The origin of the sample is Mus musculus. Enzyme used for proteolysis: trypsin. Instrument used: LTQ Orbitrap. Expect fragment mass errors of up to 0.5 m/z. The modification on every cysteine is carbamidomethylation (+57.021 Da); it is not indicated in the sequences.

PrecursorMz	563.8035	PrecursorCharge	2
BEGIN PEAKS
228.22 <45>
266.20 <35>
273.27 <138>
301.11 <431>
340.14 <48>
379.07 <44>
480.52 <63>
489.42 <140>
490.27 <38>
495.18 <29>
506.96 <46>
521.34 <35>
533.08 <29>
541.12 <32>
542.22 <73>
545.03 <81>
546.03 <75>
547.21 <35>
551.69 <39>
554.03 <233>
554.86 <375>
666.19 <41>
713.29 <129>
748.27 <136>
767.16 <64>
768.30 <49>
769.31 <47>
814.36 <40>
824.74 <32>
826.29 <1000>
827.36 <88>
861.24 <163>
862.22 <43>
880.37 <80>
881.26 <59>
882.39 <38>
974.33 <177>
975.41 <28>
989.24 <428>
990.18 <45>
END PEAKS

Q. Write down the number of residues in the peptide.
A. Residues: 9.

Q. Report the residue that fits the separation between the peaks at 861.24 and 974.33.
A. Between the peaks lies a gap of 113.09, matching leucine or isoleucine (L/I), for which the residue mass is 113.08.

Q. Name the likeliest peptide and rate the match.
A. HYGFNEILK(+6)
Confidence: very strong, 99%
Other possibilities: none close

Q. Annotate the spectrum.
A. {"266.20": "y2", "301.11": "b2", "340.14": "b3-H2O", "379.07": "y3", "495.18": "y8++", "554.86": "p-H2O++", "748.27": "b6", "826.29": "y7", "827.36": "y7 iso1", "861.24": "b7", "862.22": "b7 iso1", "974.33": "b8", "975.41": "b8 iso1", "989.24": "y8", "990.18": "y8 iso1"}

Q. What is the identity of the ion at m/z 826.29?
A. Ion: y7. m/z: 826.29. Corresponds to the last 7 residues (GFNEILK), charge 1+.

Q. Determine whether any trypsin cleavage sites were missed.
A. No site was missed.

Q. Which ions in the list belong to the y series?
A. y2, y3, y7 and y8.

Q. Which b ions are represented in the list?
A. b2, b6, b7 and b8.